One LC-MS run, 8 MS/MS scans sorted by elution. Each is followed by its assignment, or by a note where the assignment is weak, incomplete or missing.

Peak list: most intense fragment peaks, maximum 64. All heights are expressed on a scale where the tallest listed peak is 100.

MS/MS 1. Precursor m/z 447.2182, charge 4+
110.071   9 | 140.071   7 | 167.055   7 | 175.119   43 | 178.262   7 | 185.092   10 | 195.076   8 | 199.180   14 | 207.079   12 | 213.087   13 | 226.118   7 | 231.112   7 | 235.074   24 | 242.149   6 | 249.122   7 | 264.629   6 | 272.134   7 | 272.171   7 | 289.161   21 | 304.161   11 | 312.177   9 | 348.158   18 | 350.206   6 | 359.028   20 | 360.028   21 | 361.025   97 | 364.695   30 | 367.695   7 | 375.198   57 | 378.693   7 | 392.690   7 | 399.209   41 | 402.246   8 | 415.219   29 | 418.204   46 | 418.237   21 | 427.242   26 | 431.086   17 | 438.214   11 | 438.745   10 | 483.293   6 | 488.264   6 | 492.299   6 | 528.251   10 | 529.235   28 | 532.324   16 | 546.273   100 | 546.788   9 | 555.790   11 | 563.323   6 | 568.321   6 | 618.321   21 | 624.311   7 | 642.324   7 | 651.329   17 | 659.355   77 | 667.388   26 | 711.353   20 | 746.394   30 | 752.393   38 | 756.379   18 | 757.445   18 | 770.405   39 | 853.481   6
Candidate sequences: none found

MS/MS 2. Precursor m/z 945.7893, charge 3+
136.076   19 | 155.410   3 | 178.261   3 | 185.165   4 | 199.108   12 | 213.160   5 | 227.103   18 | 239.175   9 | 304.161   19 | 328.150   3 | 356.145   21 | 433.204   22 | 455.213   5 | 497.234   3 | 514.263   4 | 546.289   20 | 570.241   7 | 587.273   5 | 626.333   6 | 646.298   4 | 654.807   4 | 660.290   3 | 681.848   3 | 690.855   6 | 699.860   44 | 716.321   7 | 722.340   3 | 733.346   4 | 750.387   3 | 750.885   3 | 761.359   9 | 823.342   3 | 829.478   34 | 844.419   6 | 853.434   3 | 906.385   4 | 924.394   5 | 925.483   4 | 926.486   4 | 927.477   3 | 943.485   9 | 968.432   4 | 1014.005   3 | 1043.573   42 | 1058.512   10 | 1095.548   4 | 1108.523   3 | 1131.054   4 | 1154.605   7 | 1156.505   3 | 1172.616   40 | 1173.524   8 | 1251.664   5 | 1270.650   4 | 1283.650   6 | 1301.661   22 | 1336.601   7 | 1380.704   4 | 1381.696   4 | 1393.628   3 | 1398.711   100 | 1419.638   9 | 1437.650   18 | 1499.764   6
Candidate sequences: no confident match

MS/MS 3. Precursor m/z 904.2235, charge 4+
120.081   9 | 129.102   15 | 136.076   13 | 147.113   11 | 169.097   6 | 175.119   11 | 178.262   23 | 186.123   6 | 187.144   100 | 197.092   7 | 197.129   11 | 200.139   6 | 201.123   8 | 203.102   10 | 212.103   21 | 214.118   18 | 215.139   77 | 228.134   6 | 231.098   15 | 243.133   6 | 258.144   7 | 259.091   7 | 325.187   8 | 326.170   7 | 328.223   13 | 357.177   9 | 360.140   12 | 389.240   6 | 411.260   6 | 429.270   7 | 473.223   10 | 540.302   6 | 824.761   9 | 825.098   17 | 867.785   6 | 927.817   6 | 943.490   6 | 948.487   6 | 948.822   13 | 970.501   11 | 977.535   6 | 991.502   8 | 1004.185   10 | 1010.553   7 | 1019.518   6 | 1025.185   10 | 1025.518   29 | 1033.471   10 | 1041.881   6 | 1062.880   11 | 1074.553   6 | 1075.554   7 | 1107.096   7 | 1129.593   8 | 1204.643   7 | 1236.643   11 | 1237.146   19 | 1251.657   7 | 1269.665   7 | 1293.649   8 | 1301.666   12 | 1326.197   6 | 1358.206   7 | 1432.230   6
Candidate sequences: unidentified

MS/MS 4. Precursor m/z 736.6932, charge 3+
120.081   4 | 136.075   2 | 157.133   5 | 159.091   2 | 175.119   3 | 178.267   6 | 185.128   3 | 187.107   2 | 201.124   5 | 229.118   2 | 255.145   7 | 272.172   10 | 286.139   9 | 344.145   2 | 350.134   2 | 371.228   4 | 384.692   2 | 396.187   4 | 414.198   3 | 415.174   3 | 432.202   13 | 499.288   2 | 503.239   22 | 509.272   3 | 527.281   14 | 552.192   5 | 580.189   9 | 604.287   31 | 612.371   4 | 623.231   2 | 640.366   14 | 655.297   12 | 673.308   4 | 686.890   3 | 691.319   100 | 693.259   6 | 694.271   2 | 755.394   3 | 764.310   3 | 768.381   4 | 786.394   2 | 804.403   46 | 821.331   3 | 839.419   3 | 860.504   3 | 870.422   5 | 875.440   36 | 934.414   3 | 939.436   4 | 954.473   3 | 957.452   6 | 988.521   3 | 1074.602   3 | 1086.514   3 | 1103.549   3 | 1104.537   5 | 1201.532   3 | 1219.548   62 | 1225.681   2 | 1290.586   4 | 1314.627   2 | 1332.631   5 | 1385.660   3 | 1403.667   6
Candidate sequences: not identified

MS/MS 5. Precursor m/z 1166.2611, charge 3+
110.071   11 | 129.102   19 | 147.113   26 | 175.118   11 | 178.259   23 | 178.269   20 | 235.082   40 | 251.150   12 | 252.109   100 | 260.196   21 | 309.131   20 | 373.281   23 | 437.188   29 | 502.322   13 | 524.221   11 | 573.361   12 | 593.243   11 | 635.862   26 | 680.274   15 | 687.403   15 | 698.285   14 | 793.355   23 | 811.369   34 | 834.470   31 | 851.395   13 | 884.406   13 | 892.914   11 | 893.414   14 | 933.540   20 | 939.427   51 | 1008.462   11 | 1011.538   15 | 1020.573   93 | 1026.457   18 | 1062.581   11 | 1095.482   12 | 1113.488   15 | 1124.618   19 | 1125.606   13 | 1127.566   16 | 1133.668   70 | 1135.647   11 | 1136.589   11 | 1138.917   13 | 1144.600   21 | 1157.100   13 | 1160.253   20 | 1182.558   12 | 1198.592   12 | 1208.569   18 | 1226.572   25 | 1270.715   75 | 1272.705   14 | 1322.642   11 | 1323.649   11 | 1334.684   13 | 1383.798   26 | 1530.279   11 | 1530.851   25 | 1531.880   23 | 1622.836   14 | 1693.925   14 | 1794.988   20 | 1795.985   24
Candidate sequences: unknown
A peptide near this m/z would explain some peaks: NHGQSSSIQSSLM[+15.9949]TNLTYFLHLSVFNAELLK, charge 3, m/z 1165.92; its peaks: y1 (147.113) | b2 (252.109) | y2 (260.196) | b3 (309.131) | y3 (373.281) | b4 (437.188) | y4 (502.322) | b5 (524.221) | y5 (573.361) | y6 (687.403) | b7 (698.285) | b8 (811.369) | y7 (834.470) | y8 (933.540) | b9 (939.427) | y9 (1020.573) | b10 (1026.457) | b11 (1113.488) | b12 (1226.572) | y11 (1270.715) | y12 (1383.798) | y14 (1693.925) | y15 (1794.988)

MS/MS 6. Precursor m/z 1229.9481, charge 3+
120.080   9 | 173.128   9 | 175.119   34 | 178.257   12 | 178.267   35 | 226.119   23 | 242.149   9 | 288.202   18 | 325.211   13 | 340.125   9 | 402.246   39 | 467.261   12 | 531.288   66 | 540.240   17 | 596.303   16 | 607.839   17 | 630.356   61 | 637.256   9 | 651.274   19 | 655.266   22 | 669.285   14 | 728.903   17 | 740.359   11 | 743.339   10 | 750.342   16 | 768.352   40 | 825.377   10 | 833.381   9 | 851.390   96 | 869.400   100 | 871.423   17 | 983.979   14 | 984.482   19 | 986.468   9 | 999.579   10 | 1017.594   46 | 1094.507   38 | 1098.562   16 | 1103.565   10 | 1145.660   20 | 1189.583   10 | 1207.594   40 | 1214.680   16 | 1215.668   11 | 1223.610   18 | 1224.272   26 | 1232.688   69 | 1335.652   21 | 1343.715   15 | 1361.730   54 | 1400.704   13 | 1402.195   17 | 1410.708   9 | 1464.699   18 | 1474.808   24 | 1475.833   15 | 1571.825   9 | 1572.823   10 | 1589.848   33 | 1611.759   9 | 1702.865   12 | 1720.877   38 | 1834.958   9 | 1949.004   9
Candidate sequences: unidentified

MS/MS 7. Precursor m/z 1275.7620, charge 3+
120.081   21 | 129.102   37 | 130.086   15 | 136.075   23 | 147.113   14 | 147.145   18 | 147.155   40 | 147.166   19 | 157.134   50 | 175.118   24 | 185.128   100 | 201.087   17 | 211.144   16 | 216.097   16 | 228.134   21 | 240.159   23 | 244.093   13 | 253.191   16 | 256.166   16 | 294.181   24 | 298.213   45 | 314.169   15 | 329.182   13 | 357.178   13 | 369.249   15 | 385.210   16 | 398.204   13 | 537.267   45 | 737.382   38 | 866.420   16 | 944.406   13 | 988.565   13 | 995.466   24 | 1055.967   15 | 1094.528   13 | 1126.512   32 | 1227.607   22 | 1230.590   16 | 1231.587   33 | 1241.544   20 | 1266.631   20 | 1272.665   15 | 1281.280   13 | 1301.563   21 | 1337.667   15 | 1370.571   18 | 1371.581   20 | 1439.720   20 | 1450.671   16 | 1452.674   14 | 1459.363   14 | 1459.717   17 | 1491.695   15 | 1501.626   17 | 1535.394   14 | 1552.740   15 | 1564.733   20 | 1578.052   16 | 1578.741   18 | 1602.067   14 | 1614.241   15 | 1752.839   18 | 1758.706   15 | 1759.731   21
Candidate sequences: unknown

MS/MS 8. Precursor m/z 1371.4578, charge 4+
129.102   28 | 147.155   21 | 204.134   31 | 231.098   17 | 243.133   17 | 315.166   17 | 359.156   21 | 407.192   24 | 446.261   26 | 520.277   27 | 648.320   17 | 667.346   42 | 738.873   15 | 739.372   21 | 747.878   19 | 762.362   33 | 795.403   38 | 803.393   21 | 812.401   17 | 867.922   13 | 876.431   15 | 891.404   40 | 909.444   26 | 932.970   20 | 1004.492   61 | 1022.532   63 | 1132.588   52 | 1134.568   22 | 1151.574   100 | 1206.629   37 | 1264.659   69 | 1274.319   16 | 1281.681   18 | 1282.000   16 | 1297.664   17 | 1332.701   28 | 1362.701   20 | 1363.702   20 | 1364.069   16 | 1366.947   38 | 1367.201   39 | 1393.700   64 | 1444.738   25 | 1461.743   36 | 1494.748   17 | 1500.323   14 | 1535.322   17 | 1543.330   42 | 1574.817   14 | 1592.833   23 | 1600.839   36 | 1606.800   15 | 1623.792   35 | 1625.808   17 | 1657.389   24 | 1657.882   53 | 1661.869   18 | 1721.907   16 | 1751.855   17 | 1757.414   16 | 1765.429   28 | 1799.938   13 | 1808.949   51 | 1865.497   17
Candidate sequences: no confident match

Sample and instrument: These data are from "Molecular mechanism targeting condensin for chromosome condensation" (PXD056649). Biological source: Saccharomyces cerevisiae. Crosslinking mass spectrometry of recombinant budding yeast proteins to map how the shugoshin Sgo1 binds the condensin subunit Ycg1. Full-length Sgo1 with the condensin holo-complex, and an Sgo1 fragment (350-590) with a Ycg1-Brn1 subcomplex, were crosslinked with BS3 or EDC and the crosslinked bands were digested and analysed. Conditions of this sample: material: recombinant full-length Sgo1 with condensin holo-complex; treatment: BS3 crosslinking; extract: gel band, GluC then trypsin digest. The protein sample was treated with trypsin for digestion. Acquisition instrument: Orbitrap Fusion Lumos.